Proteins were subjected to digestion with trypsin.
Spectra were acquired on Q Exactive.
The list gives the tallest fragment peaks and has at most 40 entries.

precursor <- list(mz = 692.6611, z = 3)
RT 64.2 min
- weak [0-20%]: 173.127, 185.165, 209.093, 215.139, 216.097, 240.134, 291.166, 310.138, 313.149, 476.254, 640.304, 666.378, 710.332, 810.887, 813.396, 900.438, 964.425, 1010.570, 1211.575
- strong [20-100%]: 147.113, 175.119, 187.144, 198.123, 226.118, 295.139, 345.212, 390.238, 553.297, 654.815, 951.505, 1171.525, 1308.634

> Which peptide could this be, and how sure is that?
1. ETPQPSQPPDVSAHEMPTK (confidence 0.99)

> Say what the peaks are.
1308.634 y12; 654.815 y12^2; 295.139 QPS-18 internal; 147.113 y1; 345.212 y3; 810.887 y15^2; 313.149 QPS internal; 1211.575 y11; 640.304 b6; 476.254 y4; 710.332 y13-17^2; 310.138 b3-18; 900.438 y8; 813.396 y7

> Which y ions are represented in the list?
y1, y3, y4, y7, y8, y11, y12 and y15.